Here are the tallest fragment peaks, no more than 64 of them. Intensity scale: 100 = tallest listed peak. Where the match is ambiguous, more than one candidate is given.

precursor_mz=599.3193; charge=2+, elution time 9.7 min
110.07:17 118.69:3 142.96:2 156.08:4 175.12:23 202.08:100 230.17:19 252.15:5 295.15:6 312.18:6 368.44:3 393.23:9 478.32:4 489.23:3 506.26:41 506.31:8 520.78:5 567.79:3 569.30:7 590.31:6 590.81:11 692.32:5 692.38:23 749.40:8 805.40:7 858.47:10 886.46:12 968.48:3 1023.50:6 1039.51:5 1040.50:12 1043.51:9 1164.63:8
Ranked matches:
#1 [+229.1629]-YIADGHHR: firm, 99%
PTMs: a TMT 6/10/11-plex tag on the N-terminus | Formula: C50[13C]4H81N16[15N]O14 | Mass error: -1.1 ppm | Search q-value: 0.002 | Observed mass: 1196.624 Da | Cleavage: one end was not made by the enzyme
Assignments:
immonium H 110.07
y1 175.12
tag ion 230.17
y2-NH3 295.15
y2 312.18
b1 393.23
a2 478.32
y4-NH3 489.23
y4 506.26
b2 506.31
p-H2O^2 590.31
p-NH3^2 590.81
y6 692.32
b4 692.38
b5 749.40
y7 805.40
a6 858.47
b6 886.46

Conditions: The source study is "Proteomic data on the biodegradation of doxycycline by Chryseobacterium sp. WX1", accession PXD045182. Species of origin: Chryseobacterium sp. P567. Sample conditions: strain: WX1; material: cells; time: 24 h; medium: doxycycline degradation medium. The sample was digested using trypsin. These are HCD spectra acquired on Orbitrap Exploris 480.